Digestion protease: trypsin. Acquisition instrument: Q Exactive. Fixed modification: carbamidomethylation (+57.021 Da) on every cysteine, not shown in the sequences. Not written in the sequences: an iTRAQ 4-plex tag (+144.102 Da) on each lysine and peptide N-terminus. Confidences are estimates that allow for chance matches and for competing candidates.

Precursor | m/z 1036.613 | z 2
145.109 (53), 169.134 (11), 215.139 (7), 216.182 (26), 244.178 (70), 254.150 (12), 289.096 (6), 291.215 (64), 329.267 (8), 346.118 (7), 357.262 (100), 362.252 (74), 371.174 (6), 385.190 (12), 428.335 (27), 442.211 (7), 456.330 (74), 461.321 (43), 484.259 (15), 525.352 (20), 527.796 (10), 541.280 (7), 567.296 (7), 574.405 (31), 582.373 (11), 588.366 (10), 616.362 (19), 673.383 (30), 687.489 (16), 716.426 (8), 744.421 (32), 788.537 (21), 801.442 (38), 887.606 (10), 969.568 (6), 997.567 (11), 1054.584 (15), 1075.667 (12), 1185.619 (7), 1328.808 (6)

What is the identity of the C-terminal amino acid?
Lysine [K].

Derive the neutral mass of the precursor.
Applying (m/z − 1.00728) × 2 yields 2071.211 Da.

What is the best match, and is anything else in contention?
VLVCGAGPVGMVTLLVAK
Conf.: 0.99

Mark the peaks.
291.215: y1
362.252: y2
461.321: y3
574.405: y4
687.489: y5
788.537: y6
887.606: y7
1075.667: y9
1328.808: y12
244.178: b1
357.262: b2
456.330: b3
616.362: b4
673.383: b5
744.421: b6
801.442: b7
997.567: b9
1054.584: b10
1185.619: b11
216.182: a1
329.267: a2
428.335: a3
588.366: a4
716.426: a6
969.568: a9
215.139: internal TL
254.150: internal GPV
289.096: internal CGA
346.118: internal CGAG
385.190: internal PVGM
484.259: internal PVGMV
145.109: cleaved tag